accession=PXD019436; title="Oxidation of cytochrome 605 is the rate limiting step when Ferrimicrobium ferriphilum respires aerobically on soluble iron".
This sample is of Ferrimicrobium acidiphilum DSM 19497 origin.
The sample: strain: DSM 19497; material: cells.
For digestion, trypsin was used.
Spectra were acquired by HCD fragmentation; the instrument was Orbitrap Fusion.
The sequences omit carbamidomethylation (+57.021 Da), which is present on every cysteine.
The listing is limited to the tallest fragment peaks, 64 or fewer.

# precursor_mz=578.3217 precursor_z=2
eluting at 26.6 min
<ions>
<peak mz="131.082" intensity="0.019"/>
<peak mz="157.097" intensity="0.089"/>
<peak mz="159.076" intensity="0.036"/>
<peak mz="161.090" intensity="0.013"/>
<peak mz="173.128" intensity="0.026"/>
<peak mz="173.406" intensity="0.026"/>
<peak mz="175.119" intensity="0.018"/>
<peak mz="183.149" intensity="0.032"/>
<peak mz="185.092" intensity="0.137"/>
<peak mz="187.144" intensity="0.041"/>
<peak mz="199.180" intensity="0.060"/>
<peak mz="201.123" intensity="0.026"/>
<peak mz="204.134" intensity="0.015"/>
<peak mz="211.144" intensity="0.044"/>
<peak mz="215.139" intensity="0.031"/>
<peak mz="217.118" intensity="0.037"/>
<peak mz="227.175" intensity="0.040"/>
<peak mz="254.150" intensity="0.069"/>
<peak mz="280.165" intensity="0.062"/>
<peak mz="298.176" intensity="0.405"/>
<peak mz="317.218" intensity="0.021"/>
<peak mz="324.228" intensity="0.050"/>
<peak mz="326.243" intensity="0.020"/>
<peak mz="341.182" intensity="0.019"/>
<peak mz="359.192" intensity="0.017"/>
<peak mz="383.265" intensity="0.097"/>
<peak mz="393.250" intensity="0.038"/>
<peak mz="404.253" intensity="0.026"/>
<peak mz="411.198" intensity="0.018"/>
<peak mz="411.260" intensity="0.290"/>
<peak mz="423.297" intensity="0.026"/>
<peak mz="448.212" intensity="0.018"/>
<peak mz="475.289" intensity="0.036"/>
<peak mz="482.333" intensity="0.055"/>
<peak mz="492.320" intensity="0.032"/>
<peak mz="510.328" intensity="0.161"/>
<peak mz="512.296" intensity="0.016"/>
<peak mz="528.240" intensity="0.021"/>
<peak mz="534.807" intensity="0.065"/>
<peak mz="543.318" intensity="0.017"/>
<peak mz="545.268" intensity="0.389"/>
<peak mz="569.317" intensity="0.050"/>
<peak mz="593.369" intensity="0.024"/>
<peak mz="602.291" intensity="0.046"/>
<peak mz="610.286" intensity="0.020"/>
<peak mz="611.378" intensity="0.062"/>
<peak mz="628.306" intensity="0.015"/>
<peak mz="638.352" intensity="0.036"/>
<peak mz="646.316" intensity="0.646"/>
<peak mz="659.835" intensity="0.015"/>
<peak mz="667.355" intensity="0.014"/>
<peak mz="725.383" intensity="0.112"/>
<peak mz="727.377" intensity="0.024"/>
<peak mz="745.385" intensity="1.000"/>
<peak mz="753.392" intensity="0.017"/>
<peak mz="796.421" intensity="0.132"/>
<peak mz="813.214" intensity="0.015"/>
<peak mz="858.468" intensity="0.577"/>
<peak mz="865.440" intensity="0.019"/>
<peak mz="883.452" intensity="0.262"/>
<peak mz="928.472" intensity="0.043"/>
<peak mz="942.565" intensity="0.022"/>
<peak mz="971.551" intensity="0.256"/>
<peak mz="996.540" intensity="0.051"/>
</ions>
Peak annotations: 175.119 is y1 +R; 448.212 is y4 +GSE; 545.268 is y5 +P; 646.316 is y6 +T; 745.385 is y7 +V; 858.468 is y8 +L; 971.551 is y9 +L; 534.807 is y10++ +P; 185.092 is b2 +SP; 298.176 is b3 +L; 411.260 is b4 +L; 510.328 is b5 +V; 611.378 is b6 +T; 528.240 is y5-NH3; 628.306 is y6-H2O; 727.377 is y7-H2O; 280.165 is b3-H2O; 393.250 is b4-H2O; 492.320 is b5-H2O; 593.369 is b6-H2O; 157.097 is a2; 383.265 is a4; 482.333 is a5; 569.317 is p-H2O++; 173.128 is VT-CO internal; 183.149 is PL-CO internal; 199.180 is LL-CO internal; 201.123 is VT internal; 211.144 is PL internal; 227.175 is LL internal; 324.228 is PLL internal; 326.243 is LLV internal; 423.297 is PLLV internal
Plausible peptides: {"SPLLVTPGSER": "confident"}
PTMs: none
Calculated mass: 1154.6295 Da
Mass error: -0.6 ppm
Bond coverage: 8 of 10
Protein match: aconitate hydratase (acoA3, A0A0D8FRU2)
Measured neutral mass: 1154.629 Da